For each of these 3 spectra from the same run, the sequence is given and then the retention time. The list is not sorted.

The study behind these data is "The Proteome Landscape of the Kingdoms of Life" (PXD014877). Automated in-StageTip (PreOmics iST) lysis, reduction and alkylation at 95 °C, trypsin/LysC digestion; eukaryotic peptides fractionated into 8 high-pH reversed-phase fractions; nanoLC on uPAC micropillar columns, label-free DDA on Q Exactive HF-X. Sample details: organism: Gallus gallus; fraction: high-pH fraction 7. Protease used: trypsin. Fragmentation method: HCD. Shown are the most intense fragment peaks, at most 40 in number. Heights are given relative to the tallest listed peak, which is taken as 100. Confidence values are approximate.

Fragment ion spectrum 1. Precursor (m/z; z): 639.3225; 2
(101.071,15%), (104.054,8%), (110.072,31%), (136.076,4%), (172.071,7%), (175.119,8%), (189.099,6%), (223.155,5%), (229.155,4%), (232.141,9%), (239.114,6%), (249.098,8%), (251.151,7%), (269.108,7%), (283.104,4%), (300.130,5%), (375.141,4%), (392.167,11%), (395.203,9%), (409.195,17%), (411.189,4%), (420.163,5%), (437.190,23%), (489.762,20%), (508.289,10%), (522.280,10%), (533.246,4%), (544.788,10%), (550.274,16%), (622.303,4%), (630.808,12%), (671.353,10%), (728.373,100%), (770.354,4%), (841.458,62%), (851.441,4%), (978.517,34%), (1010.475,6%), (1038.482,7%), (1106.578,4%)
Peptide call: GNQHLGYLYGR [near certain, 99%]
Peak identities:
728.373 y6
841.458 y7
978.517 y8
110.072 immonium H
437.190 b4
489.762 y8++
409.195 a4
550.274 b5
101.071 immonium Q
630.808 prec-NH3++
508.289 y4
522.280 a5
671.353 y5
232.141 y2
395.203 y3
175.119 y1
172.071 b2
251.151 HL internal
223.155 HL-CO internal
300.130 b3
420.163 b4-NH3
283.104 b3-NH3
533.246 b5-NH3
770.354 b7
136.076 immonium Y
1106.578 y9
RT (min): 66.1

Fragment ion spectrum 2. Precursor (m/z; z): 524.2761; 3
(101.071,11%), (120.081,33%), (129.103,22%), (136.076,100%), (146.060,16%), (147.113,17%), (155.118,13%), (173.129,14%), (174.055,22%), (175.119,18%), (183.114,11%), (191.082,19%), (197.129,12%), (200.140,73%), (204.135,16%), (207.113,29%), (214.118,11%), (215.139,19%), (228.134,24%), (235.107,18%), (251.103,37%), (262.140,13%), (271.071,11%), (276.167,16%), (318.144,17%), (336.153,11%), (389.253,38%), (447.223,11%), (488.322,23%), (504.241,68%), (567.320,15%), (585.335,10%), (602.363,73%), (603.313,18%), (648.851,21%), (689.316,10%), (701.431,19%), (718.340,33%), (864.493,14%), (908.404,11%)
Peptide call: ELTEYAYVNVLTR [near certain, 99%]
Peak identities:
136.076 immonium Y
602.363 y5
389.253 y3
488.322 y4
215.139 a2
701.431 y6
175.119 y1
276.167 y2
864.493 y7
689.316 b6-H2O
585.335 y5-NH3
RT (min): 143.5

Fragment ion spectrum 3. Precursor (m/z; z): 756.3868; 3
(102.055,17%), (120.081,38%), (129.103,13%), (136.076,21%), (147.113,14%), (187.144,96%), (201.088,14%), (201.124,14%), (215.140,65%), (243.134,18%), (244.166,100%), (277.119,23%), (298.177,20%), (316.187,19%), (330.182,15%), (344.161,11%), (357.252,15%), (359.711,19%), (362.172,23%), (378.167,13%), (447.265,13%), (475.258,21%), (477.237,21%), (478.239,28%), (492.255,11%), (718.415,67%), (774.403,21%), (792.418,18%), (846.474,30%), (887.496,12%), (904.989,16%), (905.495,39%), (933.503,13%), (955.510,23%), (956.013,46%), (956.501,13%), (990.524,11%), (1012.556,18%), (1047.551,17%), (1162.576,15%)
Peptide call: TLTLTDFLAEDGGSGAPTYIPK [near certain, 99%]
Peak identities:
244.166 y2
187.144 a2
718.415 y6
215.140 b2
905.495 b8
120.081 immonium F
846.474 y8
362.172 PTY internal
477.237 LTDF internal
475.258 PTYI internal
774.403 b7-H2O
136.076 immonium Y
298.177 b3-H2O
316.187 b3
359.711 y6++
792.418 b7
1047.551 y11
102.055 immonium E
1162.576 y12
357.252 y3
147.113 y1
201.088 AE internal
933.503 y9
129.103 y1-H2O
887.496 b8-H2O
990.524 y10
344.161 PTY-H2O internal
RT (min): 174.1